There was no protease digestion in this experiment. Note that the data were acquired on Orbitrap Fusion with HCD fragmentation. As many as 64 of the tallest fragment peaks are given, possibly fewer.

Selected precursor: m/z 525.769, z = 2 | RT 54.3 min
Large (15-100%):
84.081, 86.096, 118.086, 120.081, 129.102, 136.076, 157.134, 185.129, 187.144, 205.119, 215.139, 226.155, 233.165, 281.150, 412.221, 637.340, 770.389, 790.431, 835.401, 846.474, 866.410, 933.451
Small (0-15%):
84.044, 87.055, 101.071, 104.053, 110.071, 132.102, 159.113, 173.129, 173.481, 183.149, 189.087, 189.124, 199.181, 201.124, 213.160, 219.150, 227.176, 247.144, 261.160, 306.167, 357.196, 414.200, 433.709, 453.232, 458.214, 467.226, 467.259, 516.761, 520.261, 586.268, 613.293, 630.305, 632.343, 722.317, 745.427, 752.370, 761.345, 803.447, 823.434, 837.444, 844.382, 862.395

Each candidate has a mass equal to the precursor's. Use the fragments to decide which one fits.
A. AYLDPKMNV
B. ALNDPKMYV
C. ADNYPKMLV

Answer: B
Count the b and y ions that match: 3 for A, 11 for B and 3 for C.

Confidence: very high, 99%
Labelled peaks: 86.096 immonium L/I, 157.134 a2, 118.086 y1, 933.451 b8, 866.410 y7, 136.076 immonium Y, 637.340 y5, 226.155 int PK, 770.389 b7, 185.129 b2, 84.081 immonium K-NH3, 281.150 y2, 357.196 int PKM, 752.370 y6, 414.200 b4, 520.261 int PKMY, 433.709 y7^2, 87.055 immonium N, 516.761 prec-H2O^2, 104.053 immonium M, 467.226 b8^2
Probably co-isolated: FLNKEITSV, charge 2, m/z 525.80; its peaks: 205.119 y2, 261.160 b2, 306.167 y3, 632.343 b5, 745.427 b6, 790.431 y7, 846.474 b7